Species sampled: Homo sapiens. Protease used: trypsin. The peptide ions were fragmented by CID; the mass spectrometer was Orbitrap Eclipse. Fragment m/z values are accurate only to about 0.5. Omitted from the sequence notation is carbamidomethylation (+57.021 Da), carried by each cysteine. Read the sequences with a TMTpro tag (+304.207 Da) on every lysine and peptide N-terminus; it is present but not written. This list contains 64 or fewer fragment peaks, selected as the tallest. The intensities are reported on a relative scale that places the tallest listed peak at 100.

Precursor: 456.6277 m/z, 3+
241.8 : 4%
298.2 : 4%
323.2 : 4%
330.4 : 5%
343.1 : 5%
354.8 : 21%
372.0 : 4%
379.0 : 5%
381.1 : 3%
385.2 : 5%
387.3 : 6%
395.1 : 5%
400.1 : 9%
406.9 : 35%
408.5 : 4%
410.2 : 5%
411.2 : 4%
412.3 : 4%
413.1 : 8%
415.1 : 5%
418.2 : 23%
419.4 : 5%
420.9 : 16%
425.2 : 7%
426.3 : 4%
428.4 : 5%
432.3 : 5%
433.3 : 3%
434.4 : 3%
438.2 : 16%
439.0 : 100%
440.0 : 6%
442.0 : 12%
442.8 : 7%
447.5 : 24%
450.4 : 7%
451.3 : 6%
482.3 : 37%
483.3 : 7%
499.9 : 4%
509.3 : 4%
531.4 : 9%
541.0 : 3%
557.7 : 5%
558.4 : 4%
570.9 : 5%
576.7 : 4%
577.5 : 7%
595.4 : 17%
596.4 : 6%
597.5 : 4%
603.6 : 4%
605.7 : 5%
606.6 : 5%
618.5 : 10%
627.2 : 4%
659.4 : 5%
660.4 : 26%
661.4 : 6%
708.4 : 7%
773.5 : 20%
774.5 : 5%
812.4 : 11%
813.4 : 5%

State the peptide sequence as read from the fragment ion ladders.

Precursor: m/z 456.6277; charge: 3+; neutral mass: 1366.861 Da.

For the y series, read from the C-terminus and start from water plus a proton (19.018):
y? 425.2: +406.2 = a gap of unknown composition
y? 482.3: +57.1 = G
y? 595.4: +113.1 = L/I
y? 708.4: +113.0 = L/I
Interval from the last y ion to the full peptide (MH+): 659.5 = a gap of unknown composition

b ladder from the N-terminus, baseline proton = 1.007:
b1 418.2: +417.2 = L/I with the terminal +304.21
b2 531.4: +113.2 = L/I
b3 660.4: +129.0 = E
b4 773.5: +113.1 = L/I

Partial sequence: LLELLG<406.2>. Each L may be isoleucine.

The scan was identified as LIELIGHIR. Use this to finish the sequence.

- HIR: calculated 406.244, observed 406.2
Whole peptide: calculated 1366.862 Da, measured 1366.861.

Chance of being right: 99%
Fragment ions: y6²⁺ at 354.8 | b1 at 418.2 | y3 at 425.2 | y4 at 482.3 | y4+i at 483.3 | b2 at 531.4 | y5 at 595.4 | y5+i at 596.4 | b3 at 660.4 | b3+i at 661.4 | y6 at 708.4 | b4 at 773.5 | b4+i at 774.5